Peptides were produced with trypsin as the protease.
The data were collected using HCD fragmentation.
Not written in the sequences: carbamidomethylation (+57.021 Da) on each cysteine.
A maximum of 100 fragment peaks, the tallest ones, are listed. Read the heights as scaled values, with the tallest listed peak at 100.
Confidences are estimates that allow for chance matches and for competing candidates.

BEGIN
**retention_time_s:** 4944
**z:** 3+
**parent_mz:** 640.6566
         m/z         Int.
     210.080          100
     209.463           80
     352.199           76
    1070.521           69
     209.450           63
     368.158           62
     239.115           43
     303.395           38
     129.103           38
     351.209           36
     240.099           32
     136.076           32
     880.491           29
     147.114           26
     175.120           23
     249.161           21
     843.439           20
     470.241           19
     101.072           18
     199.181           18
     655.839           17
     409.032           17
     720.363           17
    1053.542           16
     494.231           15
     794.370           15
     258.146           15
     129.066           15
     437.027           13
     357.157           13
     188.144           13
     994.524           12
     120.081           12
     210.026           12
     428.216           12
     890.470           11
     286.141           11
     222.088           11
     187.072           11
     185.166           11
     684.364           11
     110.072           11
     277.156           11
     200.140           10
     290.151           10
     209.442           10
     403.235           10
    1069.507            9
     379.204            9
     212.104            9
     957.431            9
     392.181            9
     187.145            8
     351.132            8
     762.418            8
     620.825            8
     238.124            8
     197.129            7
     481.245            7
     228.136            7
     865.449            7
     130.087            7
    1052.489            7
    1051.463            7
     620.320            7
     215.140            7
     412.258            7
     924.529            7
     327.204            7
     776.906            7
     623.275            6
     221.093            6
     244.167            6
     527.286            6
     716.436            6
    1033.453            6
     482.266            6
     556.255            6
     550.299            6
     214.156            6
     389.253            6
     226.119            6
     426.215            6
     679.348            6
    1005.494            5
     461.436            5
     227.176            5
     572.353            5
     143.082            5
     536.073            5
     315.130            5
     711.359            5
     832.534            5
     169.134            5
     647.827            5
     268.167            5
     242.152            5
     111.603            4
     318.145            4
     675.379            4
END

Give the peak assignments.
y1 147.114
y3 389.253
y6 716.436
y8 924.529
y9(2+) 527.286
y11(2+) 620.320
y12(2+) 655.839
y13(2+) 720.363
y14(2+) 776.906
b2 240.099
b3 368.158
b4 481.245
y1-H2O 129.103
y1-NH3 130.087
y13-H2O(2+) 711.359
b2-H2O 222.088
b3-NH3 351.132
a2 212.104
Q immonium 101.072
H immonium 110.072
y11(2+) isotope 620.825

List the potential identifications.
[-17.0265]-QQQLEAGEEAHDVLNKK (0.99)

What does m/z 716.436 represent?
The ion y6 gives the peak at m/z 716.436; it corresponds to the last 6 residues (DVLNKK), charge 1+.

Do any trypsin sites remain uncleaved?
1 skipped, after K16.

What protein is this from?
Large ribosomal subunit protein mL43 (mRpL43, Q9W1L1), residues 173 to 189.